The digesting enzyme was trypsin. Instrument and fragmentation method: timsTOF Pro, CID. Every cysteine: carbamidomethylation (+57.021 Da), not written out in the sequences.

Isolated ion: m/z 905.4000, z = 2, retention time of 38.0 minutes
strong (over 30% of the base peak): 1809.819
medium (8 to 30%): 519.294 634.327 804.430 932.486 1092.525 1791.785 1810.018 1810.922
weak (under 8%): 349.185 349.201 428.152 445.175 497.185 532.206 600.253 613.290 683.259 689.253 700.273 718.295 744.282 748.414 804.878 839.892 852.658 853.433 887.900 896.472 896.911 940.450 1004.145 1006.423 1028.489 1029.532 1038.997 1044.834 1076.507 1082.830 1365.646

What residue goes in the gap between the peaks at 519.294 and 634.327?
Delta = 115.033; match: aspartate (D) (residue mass 115.027).

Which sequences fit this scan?
SNNESWCQGLDGLSSR 99%

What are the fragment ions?
349.185 y3, 428.152 b4-17, 445.175 b4, 519.294 y5, 532.206 b5, 634.327 y6, 700.273 b6-18, 718.295 b6, 804.430 y8, 804.878 y14^2, 932.486 y9, 1092.525 y10, 1365.646 y12

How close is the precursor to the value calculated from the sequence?
We calculate m/z 905.3947, so the error is +5.9 ppm.

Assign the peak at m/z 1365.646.
m/z 1365.646: y12, the last 12 residues (SWCQGLDGLSSR), charge 1+.

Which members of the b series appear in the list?
b4, b5 and b6.